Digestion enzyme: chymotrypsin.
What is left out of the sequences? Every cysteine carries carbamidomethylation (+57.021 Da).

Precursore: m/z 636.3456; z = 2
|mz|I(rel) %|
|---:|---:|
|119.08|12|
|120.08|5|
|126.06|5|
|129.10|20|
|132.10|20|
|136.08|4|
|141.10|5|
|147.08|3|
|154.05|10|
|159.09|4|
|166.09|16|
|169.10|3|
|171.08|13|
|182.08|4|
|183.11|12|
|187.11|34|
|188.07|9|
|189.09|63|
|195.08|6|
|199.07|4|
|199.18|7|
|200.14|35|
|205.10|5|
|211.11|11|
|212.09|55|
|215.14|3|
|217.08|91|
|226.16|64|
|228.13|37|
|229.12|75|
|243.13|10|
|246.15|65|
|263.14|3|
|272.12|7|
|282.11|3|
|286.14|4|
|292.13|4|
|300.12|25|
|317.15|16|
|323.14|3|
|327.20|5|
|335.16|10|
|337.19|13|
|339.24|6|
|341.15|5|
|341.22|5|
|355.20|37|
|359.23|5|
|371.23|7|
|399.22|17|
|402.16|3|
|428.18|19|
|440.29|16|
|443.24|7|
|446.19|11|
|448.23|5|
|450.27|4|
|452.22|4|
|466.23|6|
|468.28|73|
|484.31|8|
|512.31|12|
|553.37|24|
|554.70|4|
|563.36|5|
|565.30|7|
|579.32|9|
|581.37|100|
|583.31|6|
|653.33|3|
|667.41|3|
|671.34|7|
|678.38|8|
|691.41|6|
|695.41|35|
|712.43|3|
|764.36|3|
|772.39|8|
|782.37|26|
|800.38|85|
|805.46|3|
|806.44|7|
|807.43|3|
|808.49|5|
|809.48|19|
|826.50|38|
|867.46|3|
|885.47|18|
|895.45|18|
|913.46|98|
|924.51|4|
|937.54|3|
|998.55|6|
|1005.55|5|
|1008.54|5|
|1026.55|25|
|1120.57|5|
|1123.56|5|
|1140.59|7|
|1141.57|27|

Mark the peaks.
- y1+ +L, 132.10
- y2+ +N, 246.15
- y3+ +I, 359.23
- y7+, 826.50
- b2+ +SE, 217.08
- b4+ +TQ, 446.19
- b6+ +PK, 671.34
- b7+ +E, 800.38
- b8+ +I, 913.46
- b9+ +I, 1026.55
- b10+ +N, 1140.59
- y2-H2O+, 228.13
- y2-NH3+, 229.12
- y3-H2O+, 341.22
- y6-NH3+, 712.43
- y7-H2O+, 808.49
- y7-NH3+, 809.48
- y8-NH3+, 937.54
- b2-H2O+, 199.07
- b3-H2O+, 300.12
- b4-H2O+, 428.18
- b6-H2O+, 653.33
- b7-H2O+, 782.37
- b8-H2O+, 895.45
- b8-H2O++, 448.23
- b9-H2O+, 1008.54
- b10-NH3+, 1123.56
- a2+, 189.09
- a7+, 772.39
- a8+, 885.47
- a9+, 998.55
- int. EI-CO, 215.14
- int. PK, 226.16
- int. EI, 243.13
- int. PKE-H2O, 337.19
- int. PKE, 355.20
- int. KEI, 371.23
- int. PKEI, 468.28
- int. KEII, 484.31
- int. PKEII, 581.37
- int. PKEIIN, 695.41

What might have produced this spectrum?
SETQPKEIINL
Certainty: 0.99
Not ruled out: none close

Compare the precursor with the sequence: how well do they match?
The calculated value is m/z 636.3457, and the resulting error is -0.2 ppm.

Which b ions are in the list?
b2, b4, b6, b7, b8, b9 and b10.

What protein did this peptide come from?
DUF155 domain-containing protein (CELE_ZK1010.2, G5EEZ0), residues 30 to 40.